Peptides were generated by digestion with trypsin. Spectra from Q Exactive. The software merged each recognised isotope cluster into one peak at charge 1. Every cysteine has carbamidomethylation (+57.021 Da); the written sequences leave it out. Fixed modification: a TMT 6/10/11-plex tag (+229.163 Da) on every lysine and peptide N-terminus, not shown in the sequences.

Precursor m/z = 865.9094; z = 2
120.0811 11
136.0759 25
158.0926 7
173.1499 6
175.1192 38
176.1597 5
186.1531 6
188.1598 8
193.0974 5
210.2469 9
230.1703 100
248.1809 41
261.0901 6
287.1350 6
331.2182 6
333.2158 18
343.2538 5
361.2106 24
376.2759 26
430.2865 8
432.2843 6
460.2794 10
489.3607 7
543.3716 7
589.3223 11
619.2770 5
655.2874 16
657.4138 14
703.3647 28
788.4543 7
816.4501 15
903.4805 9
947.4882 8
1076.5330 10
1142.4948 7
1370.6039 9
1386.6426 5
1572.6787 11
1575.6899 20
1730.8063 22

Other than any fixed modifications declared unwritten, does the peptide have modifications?
No, none to report.

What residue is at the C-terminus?
R = arginine.

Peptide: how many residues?
12 amino acid residues.

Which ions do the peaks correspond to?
[(175.1192, "y(1) +R"), (655.2874, "y(5)"), (1142.4948, "y(9)"), (1370.6039, "y(11) +VE"), (361.2106, "b(1) +M"), (460.2794, "b(2) +V"), (589.3223, "b(3) +E"), (703.3647, "b(4) +N"), (816.4501, "b(5) +I"), (947.4882, "b(6) +M"), (1076.5330, "b(7) +E"), (158.0926, "y(1)-NH3"), (287.1350, "y(2)-NH3"), (333.2158, "a(1)"), (432.2843, "a(2)"), (788.4543, "a(5)"), (1730.8063, "p"), (261.0901, "internal-ME"), (136.0759, "imm Y"), (230.1703, "cleaved tag")]

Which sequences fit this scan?
* MVENIMEMGYER	firm

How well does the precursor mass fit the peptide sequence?
The calculated m/z comes out at 865.9093, for an error of +0.1 ppm.

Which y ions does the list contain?
y1, y5, y9 and y11.